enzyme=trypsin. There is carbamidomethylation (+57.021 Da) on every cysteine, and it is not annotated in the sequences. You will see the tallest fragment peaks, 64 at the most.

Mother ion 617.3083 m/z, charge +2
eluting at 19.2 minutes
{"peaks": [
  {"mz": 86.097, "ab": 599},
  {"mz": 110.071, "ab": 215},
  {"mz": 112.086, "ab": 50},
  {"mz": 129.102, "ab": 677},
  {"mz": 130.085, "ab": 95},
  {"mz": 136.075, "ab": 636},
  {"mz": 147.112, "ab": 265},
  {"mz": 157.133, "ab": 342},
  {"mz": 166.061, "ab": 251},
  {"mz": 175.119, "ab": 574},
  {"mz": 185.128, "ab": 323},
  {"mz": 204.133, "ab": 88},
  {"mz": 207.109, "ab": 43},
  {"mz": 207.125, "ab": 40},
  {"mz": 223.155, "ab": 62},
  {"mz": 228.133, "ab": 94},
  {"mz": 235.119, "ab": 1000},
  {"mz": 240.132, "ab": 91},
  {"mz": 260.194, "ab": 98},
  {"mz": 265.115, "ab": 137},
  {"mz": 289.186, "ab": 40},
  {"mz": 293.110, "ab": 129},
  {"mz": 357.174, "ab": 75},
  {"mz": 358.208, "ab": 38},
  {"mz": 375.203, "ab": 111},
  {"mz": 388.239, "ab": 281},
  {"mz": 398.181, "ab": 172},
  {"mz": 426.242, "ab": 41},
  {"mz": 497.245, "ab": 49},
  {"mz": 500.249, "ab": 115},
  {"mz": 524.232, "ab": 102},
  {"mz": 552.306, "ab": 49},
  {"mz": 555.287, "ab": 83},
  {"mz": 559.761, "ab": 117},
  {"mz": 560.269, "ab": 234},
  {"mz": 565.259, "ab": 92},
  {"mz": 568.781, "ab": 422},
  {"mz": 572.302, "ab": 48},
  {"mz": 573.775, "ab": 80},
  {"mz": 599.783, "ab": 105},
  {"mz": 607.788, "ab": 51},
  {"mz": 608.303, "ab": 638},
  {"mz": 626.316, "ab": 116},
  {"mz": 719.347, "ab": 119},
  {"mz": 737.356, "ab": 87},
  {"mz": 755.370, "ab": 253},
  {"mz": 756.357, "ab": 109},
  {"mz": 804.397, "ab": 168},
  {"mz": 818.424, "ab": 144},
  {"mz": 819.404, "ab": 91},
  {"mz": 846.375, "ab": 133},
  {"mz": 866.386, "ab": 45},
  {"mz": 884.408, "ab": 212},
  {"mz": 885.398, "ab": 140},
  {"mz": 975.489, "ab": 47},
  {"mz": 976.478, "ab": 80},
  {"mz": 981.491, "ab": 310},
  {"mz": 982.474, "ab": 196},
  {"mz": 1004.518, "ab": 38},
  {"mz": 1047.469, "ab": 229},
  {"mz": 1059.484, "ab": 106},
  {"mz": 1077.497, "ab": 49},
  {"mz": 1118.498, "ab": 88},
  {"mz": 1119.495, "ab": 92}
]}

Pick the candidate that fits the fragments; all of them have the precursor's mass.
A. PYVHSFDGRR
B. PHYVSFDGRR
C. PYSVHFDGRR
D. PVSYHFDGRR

B fits best. Ion matches (b and y): 7 for A, 10 for B, 5 for C and 5 for D.

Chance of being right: 0.99
Peaks accounted for: 110.071 is imm. H; 112.086 is imm. R-NH3; 136.075 is imm. Y; 175.119 is y1; 207.125 is a2; 235.119 is b2; 357.174 is b6-H2O++; 388.239 is y3; 398.181 is b3; 497.245 is b4; 500.249 is y8++; 560.269 is y9-NH3++; 568.781 is y9++; 608.303 is prec-H2O++; 719.347 is y6-H2O; 737.356 is y6; 818.424 is y7-H2O; 819.404 is y7-NH3; 846.375 is b7; 885.398 is b8-H2O; 981.491 is y8-H2O; 982.474 is y8-NH3; 1059.484 is b9